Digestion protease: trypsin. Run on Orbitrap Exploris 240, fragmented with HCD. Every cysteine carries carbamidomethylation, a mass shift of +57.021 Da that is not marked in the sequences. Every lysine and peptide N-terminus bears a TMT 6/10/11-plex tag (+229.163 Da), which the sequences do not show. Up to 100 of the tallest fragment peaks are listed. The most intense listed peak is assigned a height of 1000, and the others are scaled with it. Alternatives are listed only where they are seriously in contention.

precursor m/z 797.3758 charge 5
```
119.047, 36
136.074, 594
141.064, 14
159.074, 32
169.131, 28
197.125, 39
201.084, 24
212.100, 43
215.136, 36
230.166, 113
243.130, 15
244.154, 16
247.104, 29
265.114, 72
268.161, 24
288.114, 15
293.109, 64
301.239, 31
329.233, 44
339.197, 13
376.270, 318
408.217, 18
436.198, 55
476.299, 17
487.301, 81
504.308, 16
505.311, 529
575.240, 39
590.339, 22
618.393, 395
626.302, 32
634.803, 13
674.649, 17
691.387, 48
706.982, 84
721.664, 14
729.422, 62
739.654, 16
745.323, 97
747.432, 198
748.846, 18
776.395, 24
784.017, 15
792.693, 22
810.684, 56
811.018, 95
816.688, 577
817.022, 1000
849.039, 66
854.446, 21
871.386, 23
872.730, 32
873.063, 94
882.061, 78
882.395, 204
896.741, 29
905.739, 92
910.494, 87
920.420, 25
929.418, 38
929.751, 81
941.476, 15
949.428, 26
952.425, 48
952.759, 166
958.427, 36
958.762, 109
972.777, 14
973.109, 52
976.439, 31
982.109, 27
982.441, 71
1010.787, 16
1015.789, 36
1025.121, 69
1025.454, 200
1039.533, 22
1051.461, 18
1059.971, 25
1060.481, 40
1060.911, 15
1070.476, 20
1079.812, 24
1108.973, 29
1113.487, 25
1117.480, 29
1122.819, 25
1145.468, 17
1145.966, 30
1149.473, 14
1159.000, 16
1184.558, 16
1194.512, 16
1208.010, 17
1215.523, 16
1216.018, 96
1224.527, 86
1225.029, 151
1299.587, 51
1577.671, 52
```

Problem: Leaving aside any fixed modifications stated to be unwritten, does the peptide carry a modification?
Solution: No, there is none to report.

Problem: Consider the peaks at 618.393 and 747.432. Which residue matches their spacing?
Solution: The peaks are 129.039 apart, matching glutamate (E) with residue mass 129.043.

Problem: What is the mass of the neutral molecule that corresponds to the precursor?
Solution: 3981.843 Da, the result of (m/z minus 1.00728) times 5.

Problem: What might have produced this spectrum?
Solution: VFNTYSNEDYDRRNDDVDPVAASAEYELEK
Probability correct: 0.99

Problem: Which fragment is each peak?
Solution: immonium Y (136.07); internal AS-H2O (141.06); internal AS (159.07); internal PV-CO (169.13); internal PV (197.13); internal AE (201.08); internal EL-CO (215.14); whole tag (230.17); internal EL (243.13); y2-H2O++ (244.15); internal TY-H2O (247.10); internal TY (265.11); internal PVA (268.16); internal SAE (288.11); internal EY (293.11); a1 (301.24); b1 (329.23); internal PVAA (339.20); y1 (376.27); b2 (476.30); y2-H2O (487.30); y2 (505.31); b3 (590.34); y3 (618.39); y9-NH3++ (626.30); b4 (691.39); b15+++ (706.98); y4-H2O (729.42); b16+++ (745.32); y4 (747.43); b18+++ (816.69); b18+++ 13C (817.02); b19+++ (849.04); b5 (854.45); b20+++ (882.06); b20+++ 13C (882.40); b21+++ (905.74); y5 (910.49); b22+++ (929.42); b22+++ 13C (929.75); b6 (941.48); b23+++ (958.43); b23+++ 13C (958.76); b24+++ (982.11); b24+++ 13C (982.44); b25+++ (1025.12); b25+++ 13C (1025.45); y6 (1039.53); b15-NH3++ (1051.46); b15++ (1059.97); b15++ 13C (1060.48); b16-NH3++ (1108.97); b16++ (1117.48); b8 (1184.56); b18-H2O++ (1215.52); b18-NH3++ (1216.02); b18++ (1224.53); b18++ 13C (1225.03); b9 (1299.59); b11 (1577.67)

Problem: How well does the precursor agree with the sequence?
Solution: Calculated m/z 797.3855 implies an error of -12.1 ppm.